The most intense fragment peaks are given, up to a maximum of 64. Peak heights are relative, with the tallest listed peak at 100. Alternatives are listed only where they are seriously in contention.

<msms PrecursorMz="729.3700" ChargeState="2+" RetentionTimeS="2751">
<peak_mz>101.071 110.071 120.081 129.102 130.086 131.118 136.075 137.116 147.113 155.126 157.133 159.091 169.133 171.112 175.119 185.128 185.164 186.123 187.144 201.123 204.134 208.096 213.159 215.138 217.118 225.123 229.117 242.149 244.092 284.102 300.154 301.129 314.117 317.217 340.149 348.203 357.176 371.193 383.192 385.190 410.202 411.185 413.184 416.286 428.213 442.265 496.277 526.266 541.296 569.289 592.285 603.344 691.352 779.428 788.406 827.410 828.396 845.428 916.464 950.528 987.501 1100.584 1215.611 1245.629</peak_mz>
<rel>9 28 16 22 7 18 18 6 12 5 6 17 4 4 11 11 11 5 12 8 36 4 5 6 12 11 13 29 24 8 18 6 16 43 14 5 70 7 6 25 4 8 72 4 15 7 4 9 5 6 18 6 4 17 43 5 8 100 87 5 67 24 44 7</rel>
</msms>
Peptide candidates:
* LQDLAAGPVGSLC(cam)R as its M+1 isotope (confidence 0.90)
PTMs: carbamidomethylation on C13
Matched intensity: 56%
Bond coverage: 9 of 13
From protein: Protein NCBP2AS2 (NCBP2AS2, Q69YL0)
Residues: 51-64
Taxon: Homo sapiens
Observed mass: 1456.725 Da (M+1 peak)
Stretches of unproven order: L1-Q2, G10-C13
Assigned peaks: 101.071 immonium Q | 157.133 int(LA-CO) | 175.119 y1 | 185.128 int(LA) | 201.123 int(SL) | 225.123 b2-NH3 | 229.117 int(DL) | 242.149 b2 | 244.092 int(QD) | 300.154 int(DLA) | 340.149 b3-NH3 | 357.176 b3 | 371.193 int(DLAA) | 428.213 int(QDLA) | 541.296 b5 | 592.285 y5 | 691.352 y6 | 788.406 y7 | 827.410 y8-H2O | 828.396 y8-NH3 | 845.428 y8 | 916.464 y9 | 987.501 y10 | 1100.584 y11 | 1215.611 y12

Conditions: Organism(s): Homo sapiens. The proteins were cleaved with trypsin. Fragmentation method: HCD.